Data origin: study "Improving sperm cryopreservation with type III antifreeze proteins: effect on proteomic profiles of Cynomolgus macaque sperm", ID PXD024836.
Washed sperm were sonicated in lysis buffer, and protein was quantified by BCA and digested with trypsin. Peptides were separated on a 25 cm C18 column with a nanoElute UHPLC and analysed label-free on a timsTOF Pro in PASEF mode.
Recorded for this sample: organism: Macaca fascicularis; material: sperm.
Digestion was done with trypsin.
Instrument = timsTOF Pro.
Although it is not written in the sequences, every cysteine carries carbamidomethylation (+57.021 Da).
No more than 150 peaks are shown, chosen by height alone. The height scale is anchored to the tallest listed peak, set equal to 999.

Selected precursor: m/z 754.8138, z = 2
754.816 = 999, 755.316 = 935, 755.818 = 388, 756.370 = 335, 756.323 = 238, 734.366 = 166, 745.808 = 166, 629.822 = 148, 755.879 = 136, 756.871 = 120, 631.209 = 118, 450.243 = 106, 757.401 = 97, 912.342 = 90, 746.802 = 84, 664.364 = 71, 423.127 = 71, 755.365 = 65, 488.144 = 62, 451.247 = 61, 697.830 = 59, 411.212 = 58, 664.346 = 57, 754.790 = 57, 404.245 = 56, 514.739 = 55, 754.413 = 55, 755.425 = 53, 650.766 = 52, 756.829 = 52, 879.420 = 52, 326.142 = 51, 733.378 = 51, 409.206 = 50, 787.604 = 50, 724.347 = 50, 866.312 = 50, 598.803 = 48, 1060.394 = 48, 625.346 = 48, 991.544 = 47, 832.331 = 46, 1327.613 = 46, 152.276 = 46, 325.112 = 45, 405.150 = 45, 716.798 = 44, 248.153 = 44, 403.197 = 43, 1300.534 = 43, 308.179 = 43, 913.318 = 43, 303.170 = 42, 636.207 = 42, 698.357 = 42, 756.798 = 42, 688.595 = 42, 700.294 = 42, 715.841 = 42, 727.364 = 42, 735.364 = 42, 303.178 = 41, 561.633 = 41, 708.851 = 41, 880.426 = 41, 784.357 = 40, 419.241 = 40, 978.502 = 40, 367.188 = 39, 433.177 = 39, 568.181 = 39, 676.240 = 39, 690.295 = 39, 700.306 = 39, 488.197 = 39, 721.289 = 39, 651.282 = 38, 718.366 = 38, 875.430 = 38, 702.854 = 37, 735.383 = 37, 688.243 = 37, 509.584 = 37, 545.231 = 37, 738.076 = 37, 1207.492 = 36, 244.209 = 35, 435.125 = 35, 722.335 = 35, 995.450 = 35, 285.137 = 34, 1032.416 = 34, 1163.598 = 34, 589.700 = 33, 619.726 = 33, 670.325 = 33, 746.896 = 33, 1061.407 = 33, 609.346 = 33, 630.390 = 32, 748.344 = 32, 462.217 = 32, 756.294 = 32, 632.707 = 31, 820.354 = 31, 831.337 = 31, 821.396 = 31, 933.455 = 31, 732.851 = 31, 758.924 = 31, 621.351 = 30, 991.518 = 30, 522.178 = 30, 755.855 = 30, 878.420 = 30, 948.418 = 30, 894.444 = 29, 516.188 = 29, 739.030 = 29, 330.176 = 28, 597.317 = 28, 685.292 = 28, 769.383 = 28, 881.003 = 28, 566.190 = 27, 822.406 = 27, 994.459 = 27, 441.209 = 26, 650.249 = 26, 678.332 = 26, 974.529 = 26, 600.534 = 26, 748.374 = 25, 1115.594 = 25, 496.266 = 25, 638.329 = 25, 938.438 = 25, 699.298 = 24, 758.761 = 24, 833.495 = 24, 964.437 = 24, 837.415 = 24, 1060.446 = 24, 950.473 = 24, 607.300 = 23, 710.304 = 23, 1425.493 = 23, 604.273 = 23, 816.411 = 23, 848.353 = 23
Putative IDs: {"[Gln->pyro-Glu]-QPFCDGSHFFQR": "high"}
Modifications: cyclisation to pyroglutamate on the N-terminus
Formula: C68H89N19O19S
Precursor error: -11.4 ppm
Explained intensity: 38%
Cleavages seen: 9 of 11
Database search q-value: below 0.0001
Neutral mass: 1507.613 Da
Stretches of unproven order: F3-C4, Q11-R12
Fragment assignments: 303.178 -> y2, 450.243 -> y3, 597.317 -> y4, 734.366 -> y5, 821.396 -> y6, 411.212 -> y6(2+), 878.420 -> y7, 1300.534 -> y10, 650.766 -> y10(2+), 699.298 -> y11(2+), 516.188 -> b4, 631.209 -> b5, 688.243 -> b6, 912.342 -> b8, 690.295 -> y11-18(2+), 745.808 -> parent-18(2+), 754.816 -> parent(2+), 451.247 -> y3 M+1, 735.364 -> y5 M+1, 755.316 -> parent(2+) M+1, 755.818 -> parent(2+) M+2, 822.406 -> y6 M+1